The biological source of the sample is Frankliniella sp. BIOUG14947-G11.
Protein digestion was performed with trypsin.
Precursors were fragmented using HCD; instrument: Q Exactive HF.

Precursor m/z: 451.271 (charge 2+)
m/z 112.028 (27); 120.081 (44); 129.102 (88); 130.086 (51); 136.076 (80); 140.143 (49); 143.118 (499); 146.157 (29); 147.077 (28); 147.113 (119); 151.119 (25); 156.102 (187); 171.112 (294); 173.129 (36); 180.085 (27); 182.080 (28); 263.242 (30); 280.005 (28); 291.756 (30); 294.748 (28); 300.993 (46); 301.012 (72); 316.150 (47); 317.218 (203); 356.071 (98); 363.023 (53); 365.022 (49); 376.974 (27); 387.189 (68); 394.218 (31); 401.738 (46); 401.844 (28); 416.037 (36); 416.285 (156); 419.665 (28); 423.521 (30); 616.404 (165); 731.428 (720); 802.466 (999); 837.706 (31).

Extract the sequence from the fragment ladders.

The precursor is at m/z 451.271, its charge is 2+, and its neutral mass is 900.527 Da.

The y series is read from the C-terminus and starts from water plus a proton (19.018):
y1 147.113: +128.095 = K
y3 317.218: +170.105 = tentatively A + V, or G + L/I, order unknown
y4 416.285: +99.067 = V
y? 616.404: +200.119 = tentatively L/I + S, or T + V, order unknown
y? 731.428: +115.024 = D
y? 802.466: +71.038 = A
Subtracting the last y ion from MH+: 99.07 = V

Sequence with mass gaps: VAD(200.119 Da)V(170.105 Da)K.

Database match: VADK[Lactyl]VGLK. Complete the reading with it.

K[Lactyl] weighs 200.116, for the gap of 200.119.
GL weighs 170.106, for the gap of 170.105.
The peptide's calculated mass is 900.528 Da.

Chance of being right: 90%
Fragment ions: 129.10: y1-H2O; 130.09: y1-NH3; 143.12: a2; 147.11: y1; 171.11: b2; 316.15: int. DK[Lactyl]; 317.22: y3; 387.19: int. ADK[Lactyl]; 401.74: y7 2+; 416.29: y4; 616.40: y5; 731.43: y6; 802.47: y7